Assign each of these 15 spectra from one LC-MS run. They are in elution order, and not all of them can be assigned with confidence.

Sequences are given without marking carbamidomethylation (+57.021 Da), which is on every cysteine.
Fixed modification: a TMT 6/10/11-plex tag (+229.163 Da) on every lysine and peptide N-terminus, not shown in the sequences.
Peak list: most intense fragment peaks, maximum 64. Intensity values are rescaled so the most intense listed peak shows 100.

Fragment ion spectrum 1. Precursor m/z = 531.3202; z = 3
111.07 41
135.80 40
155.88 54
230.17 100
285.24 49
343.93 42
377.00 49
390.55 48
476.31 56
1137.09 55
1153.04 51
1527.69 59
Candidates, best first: no peptide assigned

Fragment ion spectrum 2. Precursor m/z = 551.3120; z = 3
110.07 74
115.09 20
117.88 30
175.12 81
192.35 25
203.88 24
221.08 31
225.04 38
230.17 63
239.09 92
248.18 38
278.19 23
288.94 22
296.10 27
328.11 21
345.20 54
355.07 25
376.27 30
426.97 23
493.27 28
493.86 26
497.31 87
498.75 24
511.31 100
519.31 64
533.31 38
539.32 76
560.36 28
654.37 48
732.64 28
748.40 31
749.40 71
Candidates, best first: no confident match

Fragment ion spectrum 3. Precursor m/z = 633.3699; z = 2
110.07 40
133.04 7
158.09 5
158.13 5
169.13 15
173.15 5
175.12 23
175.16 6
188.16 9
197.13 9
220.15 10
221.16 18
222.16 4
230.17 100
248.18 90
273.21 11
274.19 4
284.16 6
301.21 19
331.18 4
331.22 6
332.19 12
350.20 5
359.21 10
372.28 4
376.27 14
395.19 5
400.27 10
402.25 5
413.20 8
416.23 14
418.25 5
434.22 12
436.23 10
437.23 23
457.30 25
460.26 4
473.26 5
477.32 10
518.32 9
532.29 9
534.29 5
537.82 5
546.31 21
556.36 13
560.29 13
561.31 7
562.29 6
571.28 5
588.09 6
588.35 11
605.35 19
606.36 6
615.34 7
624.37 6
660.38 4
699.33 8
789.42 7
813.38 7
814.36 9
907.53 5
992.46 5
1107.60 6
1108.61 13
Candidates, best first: {"ETTVETK": "90%"}
Monoisotopic mass: 1264.7280 Da
Bonds covered: 6 of 6
Residues the ladder does not order: none
Fragment annotation: y(1) (376.27), y(2) (477.32), y(3) (606.36), y(6) (907.53), b(1) (359.21), b(2) (460.26), b(3) (561.31), b(4) (660.38), b(5) (789.42), a(1) (331.22), parent-H2O++ (624.37), whole tag (230.17)

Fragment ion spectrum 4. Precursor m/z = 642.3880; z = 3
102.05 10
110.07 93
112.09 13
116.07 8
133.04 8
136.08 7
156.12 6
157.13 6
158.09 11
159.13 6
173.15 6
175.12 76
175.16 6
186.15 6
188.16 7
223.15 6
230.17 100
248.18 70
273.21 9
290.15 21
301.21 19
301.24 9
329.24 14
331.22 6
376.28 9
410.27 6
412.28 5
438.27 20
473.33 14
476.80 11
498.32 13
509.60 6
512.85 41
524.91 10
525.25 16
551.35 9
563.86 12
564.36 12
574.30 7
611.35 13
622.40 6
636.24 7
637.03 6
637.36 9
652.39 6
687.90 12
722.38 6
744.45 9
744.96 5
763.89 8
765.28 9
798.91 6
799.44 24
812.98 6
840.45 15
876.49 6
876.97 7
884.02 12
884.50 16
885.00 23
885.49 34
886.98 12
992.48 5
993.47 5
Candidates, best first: {"AHIAFKPTVAQQR": "99%"}
Monoisotopic mass: 1924.1412 Da
Bonds covered: 6 of 12
Residues the ladder does not order: F5-K6, P7-Q12
Fragment annotation: y(1) (175.12), y(7) (799.44), y(9)++ (652.39), y(10)++ (687.90), y(11)++ (744.45), y(12)++ (812.98), b(1) (301.21), b(2) (438.27), b(3) (551.35), b(4) (622.40), b(6)++ (563.86), y(1)-NH3 (158.09), a(1) (273.21), a(2) (410.27), immonium H (110.07), immonium R-NH3 (112.09), whole tag (230.17), b(6)++ 13C (564.36)

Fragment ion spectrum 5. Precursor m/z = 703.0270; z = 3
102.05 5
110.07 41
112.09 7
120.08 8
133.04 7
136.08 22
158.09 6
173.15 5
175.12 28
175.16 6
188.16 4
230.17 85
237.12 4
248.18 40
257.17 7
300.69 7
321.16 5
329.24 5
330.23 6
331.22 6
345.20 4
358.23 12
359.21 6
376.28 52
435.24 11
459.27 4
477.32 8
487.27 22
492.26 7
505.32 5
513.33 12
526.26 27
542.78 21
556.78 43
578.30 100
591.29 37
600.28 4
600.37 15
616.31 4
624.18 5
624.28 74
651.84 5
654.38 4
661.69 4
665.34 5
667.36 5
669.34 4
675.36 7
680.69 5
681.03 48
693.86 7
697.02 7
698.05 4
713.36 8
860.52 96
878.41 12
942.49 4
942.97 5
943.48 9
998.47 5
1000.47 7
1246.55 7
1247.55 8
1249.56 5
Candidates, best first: unknown

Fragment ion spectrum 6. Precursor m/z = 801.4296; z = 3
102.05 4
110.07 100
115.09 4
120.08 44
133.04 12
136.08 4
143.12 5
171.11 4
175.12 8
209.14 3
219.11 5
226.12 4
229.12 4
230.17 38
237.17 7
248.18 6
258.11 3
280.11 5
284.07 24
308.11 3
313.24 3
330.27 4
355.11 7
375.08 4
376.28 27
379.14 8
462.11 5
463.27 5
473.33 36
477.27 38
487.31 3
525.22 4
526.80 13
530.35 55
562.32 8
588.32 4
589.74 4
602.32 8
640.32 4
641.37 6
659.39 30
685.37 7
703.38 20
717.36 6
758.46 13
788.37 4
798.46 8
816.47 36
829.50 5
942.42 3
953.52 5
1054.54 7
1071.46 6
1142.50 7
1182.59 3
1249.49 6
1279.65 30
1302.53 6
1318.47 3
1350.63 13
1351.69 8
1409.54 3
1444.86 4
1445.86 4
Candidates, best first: {"AEATTLHVAPQGSAMVVSTFR": "90%"}
Monoisotopic mass: 2401.2627 Da
Bonds covered: 8 of 20
Residues the ladder does not order: A1-T5, G12-F20
Fragment annotation: y(1) (175.12), y(10) (1054.54), y(11) (1182.59), y(12) (1279.65), y(12)++ (640.32), b(5) (703.38), b(6) (816.47), b(7) (953.52), b(7)++ (477.27), b(8)++ (526.80), b(9)++ (562.32), b(5)-H2O (685.37), b(6)-H2O (798.46), VA-CO internal (143.12), VA internal (171.11), PQ internal (226.12), immonium E (102.05), immonium H (110.07), immonium F (120.08), whole tag (230.17)

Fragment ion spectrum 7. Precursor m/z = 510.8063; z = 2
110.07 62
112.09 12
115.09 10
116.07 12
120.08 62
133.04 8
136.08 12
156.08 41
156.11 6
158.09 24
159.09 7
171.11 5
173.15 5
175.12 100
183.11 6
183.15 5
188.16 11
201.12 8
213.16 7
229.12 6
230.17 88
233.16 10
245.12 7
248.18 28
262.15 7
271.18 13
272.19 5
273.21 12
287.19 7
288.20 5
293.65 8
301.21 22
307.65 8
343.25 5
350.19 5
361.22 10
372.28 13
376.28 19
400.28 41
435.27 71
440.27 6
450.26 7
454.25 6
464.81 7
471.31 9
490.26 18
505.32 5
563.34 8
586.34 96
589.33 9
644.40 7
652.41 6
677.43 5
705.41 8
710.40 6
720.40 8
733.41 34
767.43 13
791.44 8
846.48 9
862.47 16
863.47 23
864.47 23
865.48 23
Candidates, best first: {"AVADFLR": "90%", "AVADFIR": "5%"}
Leucine and isoleucine cannot be told apart here.
Monoisotopic mass: 1019.5967 Da
Bonds covered: 6 of 6
Residues the ladder does not order: none
Fragment annotation under the best match: y(1) (175.12), y(2) (288.20), y(3) (435.27), y(6) (720.40), b(1) (301.21), b(2) (400.28), b(3) (471.31), b(4) (586.34), b(5) (733.41), y(1)-NH3 (158.09), y(2)-NH3 (271.18), a(1) (273.21), a(2) (372.28), a(5) (705.41), VA internal (171.11), immonium R-NH3 (112.09), immonium F (120.08), whole tag (230.17)

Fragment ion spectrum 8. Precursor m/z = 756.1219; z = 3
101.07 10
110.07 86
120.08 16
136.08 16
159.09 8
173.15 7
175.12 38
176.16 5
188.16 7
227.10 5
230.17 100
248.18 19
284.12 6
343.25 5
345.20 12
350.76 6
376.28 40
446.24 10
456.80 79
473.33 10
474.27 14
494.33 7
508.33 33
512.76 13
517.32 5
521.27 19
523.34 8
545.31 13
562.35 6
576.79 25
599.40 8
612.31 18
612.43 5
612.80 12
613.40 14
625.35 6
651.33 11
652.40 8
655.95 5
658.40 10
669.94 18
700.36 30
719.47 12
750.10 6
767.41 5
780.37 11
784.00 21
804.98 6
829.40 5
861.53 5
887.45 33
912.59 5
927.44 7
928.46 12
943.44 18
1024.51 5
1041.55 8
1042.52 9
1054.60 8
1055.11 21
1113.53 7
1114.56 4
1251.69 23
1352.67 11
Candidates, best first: {"DTVIKPLLVEPEGIER": "99%"}
Monoisotopic mass: 2265.3350 Da
Bonds covered: 11 of 15
Residues the ladder does not order: P6-L7, P11-E12, G13-E15
Fragment annotation: y(1) (175.12), y(4) (474.27), y(6) (700.36), y(7) (829.40), y(11) (1251.69), y(12)++ (804.98), b(1) (345.20), b(2) (446.24), b(3) (545.31), b(4) (658.40), b(5)++ (508.33), b(7)++ (613.40), b(8)++ (669.94), b(9)++ (719.47), b(10)++ (784.00), a(3) (517.32), PEG internal (284.12), whole tag (230.17)
Likely also present: FFTFDHQAVYECDK (3+, m/z 755.71): y(1) (376.28), b(3) (625.35), y(3) (651.33), y(4) (780.37), b(5) (887.45), y(5) (943.44), b(6) (1024.51)

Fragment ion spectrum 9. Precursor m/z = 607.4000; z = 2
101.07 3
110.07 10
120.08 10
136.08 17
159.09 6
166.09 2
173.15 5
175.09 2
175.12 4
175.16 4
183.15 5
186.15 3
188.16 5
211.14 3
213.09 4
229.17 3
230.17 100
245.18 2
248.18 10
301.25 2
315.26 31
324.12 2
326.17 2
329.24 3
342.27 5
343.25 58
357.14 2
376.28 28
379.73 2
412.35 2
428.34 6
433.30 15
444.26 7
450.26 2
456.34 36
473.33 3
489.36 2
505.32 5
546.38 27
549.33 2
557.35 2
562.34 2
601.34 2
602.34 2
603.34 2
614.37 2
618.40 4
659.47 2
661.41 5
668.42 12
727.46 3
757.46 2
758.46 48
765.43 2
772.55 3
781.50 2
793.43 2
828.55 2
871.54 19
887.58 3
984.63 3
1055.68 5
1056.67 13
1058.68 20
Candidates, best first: {"LIPDAVK": "95%"}
Monoisotopic mass: 1212.7848 Da
Bonds covered: 5 of 6
Residues the ladder does not order: A5-V6
Fragment annotation: y(1) (376.28), y(3) (546.38), y(4) (661.41), y(5) (758.46), y(5)++ (379.73), y(6) (871.54), b(1) (343.25), b(2) (456.34), b(4) (668.42), a(1) (315.26), a(2) (428.34), IP-CO internal (183.15), IP internal (211.14), PD internal (213.09), IPD internal (326.17), whole tag (230.17)

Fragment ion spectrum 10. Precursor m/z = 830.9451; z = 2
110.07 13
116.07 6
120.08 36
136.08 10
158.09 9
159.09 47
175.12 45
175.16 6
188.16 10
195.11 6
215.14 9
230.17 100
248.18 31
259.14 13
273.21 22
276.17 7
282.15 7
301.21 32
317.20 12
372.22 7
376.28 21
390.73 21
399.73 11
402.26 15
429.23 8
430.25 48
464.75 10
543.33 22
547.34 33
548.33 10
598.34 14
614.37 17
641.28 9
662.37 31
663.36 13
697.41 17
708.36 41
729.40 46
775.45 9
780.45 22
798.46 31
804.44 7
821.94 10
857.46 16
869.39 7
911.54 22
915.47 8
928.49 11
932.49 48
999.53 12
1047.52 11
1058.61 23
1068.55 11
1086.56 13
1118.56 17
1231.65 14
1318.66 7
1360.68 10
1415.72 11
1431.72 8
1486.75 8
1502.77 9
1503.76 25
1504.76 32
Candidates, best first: {"AELADQAASWLTR": "99%"}
Monoisotopic mass: 1659.8783 Da
Bonds covered: 11 of 12
Residues the ladder does not order: W10-L11
Fragment annotation: y(1) (175.12), y(2) (276.17), y(5) (662.37), y(7) (804.44), y(8) (932.49), y(9) (1047.52), y(10) (1118.56), y(11) (1231.65), y(12) (1360.68), b(1) (301.21), b(2) (430.25), b(3) (543.33), b(4) (614.37), b(5) (729.40), b(6) (857.46), b(7) (928.49), b(8) (999.53), b(9) (1086.56), y(1)-NH3 (158.09), y(2)-NH3 (259.14), y(3)-NH3 (372.22), y(8)-NH3 (915.47), b(9)-H2O (1068.55), a(1) (273.21), a(2) (402.26), parent-H2O++ (821.94), LT internal (215.14), immonium W (159.09), whole tag (230.17)

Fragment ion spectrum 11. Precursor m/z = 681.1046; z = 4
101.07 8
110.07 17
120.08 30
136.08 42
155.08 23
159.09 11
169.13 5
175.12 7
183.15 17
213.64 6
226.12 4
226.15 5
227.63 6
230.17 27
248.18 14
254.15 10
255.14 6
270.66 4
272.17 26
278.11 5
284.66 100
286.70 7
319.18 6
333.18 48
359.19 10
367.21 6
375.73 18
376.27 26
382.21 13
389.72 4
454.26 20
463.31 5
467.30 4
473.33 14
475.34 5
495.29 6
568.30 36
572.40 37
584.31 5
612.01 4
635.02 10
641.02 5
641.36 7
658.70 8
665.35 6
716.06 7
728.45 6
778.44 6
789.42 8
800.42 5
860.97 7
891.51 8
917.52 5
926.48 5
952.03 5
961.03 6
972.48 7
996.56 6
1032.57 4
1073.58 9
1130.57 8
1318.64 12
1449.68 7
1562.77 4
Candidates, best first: {"SHNPIPGVQLMGMGFHFLAGEPR": "99%"}
Monoisotopic mass: 2720.3882 Da
Bonds covered: 12 of 22
Residues the ladder does not order: S1-H2, P6-Q9, G12-M13, G14-F15, F17-E21
Fragment annotation: y(1) (175.12), y(2) (272.17), y(7) (789.42), y(8) (926.48), y(10) (1130.57), y(12) (1318.64), y(13) (1449.68), y(14) (1562.77), y(18)++ (972.48), b(2) (454.26), b(2)++ (227.63), b(3) (568.30), b(3)++ (284.66), b(4) (665.35), b(4)++ (333.18), b(5) (778.44), b(5)++ (389.72), y(2)-NH3 (255.14), PG internal (155.08), PGV internal (254.15), PGVQ internal (382.21), PGVQL internal (495.29), immonium Q (101.07), immonium H (110.07), immonium F (120.08), whole tag (230.17)

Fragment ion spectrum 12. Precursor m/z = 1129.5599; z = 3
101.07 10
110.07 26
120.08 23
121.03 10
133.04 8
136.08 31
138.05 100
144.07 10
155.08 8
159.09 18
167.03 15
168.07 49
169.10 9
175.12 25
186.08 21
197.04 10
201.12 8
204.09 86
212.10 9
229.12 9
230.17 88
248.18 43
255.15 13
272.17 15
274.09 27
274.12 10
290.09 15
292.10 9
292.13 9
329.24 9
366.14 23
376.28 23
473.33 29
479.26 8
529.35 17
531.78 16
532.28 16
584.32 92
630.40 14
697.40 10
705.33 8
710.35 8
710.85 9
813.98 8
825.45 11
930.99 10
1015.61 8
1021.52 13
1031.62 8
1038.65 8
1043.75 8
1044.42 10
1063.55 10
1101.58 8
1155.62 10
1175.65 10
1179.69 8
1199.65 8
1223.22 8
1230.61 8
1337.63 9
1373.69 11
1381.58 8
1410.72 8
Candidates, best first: {"VSITCSGSSSNVGTGNYVTWFQQIPGSAPR": "90%"}
Monoisotopic mass: 3385.6564 Da
Bonds covered: 9 of 29
Residues the ladder does not order: S2-I3, C5-S8, S9-Q22, P25-A28
Fragment annotation: y(1) (175.12), y(2) (272.17), y(6) (584.32), y(7) (697.40), y(8) (825.45), b(1) (329.24), b(3) (529.35), b(4) (630.40), b(8) (1021.52), y(2)-NH3 (255.15), immonium Q (101.07), immonium F (120.08), immonium C(cam) (133.04), immonium Y (136.08), immonium W (159.09), whole tag (230.17)

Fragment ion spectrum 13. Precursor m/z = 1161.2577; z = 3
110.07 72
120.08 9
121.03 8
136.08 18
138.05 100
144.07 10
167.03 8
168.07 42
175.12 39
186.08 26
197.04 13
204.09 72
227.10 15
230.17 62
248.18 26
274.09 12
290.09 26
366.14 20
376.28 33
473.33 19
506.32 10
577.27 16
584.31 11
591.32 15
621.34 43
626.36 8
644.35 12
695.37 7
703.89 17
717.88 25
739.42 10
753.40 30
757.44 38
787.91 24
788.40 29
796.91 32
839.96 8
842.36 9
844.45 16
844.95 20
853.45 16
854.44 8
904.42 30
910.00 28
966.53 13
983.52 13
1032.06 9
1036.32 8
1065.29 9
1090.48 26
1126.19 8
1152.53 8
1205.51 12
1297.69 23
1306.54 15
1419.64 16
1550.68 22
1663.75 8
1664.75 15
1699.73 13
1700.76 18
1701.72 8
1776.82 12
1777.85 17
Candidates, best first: {"AQQSLPELSNHASILIMLTDGEPTEGVMDR": "99%"}
Monoisotopic mass: 3480.7432 Da
Bonds covered: 17 of 29
Residues the ladder does not order: A1-S4, P6-E7, L8-N10, G21-E22, P23-E25, G26-D29
Fragment annotation: y(1) (175.12), y(5) (577.27), y(8) (904.42), y(10) (1090.48), y(11) (1205.51), y(12) (1306.54), y(13) (1419.64), y(14) (1550.68), y(15) (1663.75), y(16) (1776.82), b(4) (644.35), b(5) (757.44), b(7) (983.52), b(10) (1297.69), b(11)++ (717.88), b(12)++ (753.40), b(13)++ (796.91), b(14)++ (853.45), b(15)++ (910.00), b(16)++ (966.53), b(17)++ (1032.06), b(5)-H2O (739.42), b(13)-H2O++ (787.91), b(13)-NH3++ (788.40), b(14)-H2O++ (844.45), b(14)-NH3++ (844.95), PE internal (227.10), immonium H (110.07), whole tag (230.17), y(15) 13C (1664.75)

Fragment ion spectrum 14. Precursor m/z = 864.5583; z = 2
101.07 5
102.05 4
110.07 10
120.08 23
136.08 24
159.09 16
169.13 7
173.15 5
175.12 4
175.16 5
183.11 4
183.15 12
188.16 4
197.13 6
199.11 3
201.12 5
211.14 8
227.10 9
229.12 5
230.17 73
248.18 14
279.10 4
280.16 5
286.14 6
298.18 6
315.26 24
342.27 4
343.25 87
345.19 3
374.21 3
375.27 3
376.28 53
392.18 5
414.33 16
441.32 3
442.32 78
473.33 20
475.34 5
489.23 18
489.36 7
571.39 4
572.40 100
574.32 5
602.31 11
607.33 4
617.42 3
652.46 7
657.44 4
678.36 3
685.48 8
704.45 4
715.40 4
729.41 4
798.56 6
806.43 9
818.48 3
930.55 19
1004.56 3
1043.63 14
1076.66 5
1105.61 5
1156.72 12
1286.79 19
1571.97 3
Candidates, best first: {"LVPIYDLIPVK": "99%"}
Monoisotopic mass: 1727.1003 Da
Bonds covered: 8 of 10
Residues the ladder does not order: P3-I4, Y5-D6
Fragment annotation: y(1) (376.28), y(2) (475.34), y(3) (572.40), y(4) (685.48), y(5) (798.56), y(7) (1076.66), y(9) (1286.79), b(1) (343.25), b(2) (442.32), b(4) (652.46), b(6) (930.55), b(7) (1043.63), b(8) (1156.72), a(1) (315.26), a(2) (414.33), VP-CO internal (169.13), PI-CO internal (183.15), VP internal (197.13), DL-CO internal (201.12), PI internal (211.14), DL internal (229.12), YD internal (279.10), PIY internal (374.21), IYD internal (392.18), PIYD internal (489.23), PIYDL internal (602.31), immonium Y (136.08), whole tag (230.17)

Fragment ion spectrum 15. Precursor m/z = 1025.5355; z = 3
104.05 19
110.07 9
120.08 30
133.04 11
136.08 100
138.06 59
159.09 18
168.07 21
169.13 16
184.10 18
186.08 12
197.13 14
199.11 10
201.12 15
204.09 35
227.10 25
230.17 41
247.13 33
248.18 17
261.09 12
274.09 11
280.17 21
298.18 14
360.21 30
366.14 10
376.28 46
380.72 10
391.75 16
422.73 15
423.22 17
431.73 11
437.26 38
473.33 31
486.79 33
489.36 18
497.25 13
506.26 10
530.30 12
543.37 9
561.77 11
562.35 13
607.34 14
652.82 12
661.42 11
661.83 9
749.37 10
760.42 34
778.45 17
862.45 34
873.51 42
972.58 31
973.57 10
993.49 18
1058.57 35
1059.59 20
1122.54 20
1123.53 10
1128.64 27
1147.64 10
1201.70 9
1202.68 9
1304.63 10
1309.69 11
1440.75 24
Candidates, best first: {"DATMTIMEISLLTGFYPNQDDLK": "90%"}
Monoisotopic mass: 3073.5758 Da
Bonds covered: 8 of 22
Residues the ladder does not order: D1-T5, I9-Y16, P17-Q19
Fragment annotation: y(1) (376.28), y(2) (489.36), y(4)++ (360.21), y(7) (1058.57), b(5) (749.37), b(6) (862.45), b(7) (993.49), b(8) (1122.54), b(10)-H2O (1304.63), immonium M (104.05), immonium F (120.08), immonium Y (136.08), whole tag (230.17)

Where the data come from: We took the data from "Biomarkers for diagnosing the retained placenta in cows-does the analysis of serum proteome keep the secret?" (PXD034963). Organism of origin: Bos taurus. The study asked whether the serum proteome of dairy cows reveals biomarkers of retained placenta. Serum collected 12-24 h after calving from 9 cows with retained placenta and 6 with physiologic puerperium was compared by TMT-labelled LC-MS/MS, with each run holding five samples plus a pooled internal standard. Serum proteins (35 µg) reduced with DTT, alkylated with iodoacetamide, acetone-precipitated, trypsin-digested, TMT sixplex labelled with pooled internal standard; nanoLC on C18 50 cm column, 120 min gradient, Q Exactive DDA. Sample conditions: material: serum; time: 12-24 h after calving; mixed groups: retained placenta and physiologic puerperium samples plus pooled internal standard. Cleaved with trypsin. The instrument was Q Exactive.